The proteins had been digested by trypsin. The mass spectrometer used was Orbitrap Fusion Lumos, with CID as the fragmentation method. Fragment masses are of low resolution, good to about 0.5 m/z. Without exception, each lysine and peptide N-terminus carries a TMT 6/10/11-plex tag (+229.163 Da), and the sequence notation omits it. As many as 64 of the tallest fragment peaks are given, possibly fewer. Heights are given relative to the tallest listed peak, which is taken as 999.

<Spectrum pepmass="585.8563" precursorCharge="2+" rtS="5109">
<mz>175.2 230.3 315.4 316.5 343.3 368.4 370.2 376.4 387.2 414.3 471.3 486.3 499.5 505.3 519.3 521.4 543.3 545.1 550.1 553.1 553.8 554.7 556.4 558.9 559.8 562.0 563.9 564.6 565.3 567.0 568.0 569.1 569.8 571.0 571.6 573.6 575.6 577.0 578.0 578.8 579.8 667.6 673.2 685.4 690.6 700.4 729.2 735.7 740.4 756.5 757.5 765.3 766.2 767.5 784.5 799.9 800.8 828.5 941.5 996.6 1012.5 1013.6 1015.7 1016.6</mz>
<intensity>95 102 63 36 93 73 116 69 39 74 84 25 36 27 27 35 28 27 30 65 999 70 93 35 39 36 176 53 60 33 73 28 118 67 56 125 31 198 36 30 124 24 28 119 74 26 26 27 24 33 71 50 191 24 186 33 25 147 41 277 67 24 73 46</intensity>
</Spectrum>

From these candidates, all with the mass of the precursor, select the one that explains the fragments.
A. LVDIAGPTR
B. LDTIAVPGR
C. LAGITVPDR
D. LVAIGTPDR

Option C: LAGITVPDR. Tally of matched b and y ions: 6 for A, 7 for B, 12 for C and 9 for D.

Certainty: 99%
Annotated peaks: 175.2 [y1]; 343.3 [b1]; 370.2 [y3-NH3 or y7-H2O^2]; 387.2 [y3]; 414.3 [b2]; 471.3 [b3]; 486.3 [y4]; 556.4 [a4]; 577.0 [parent-H2O^2]; 685.4 [b5]; 700.4 [y6]; 740.4 [y7-NH3]; 756.5 [a6]; 757.5 [y7]; 784.5 [b6]; 828.5 [y8]; 996.6 [b8]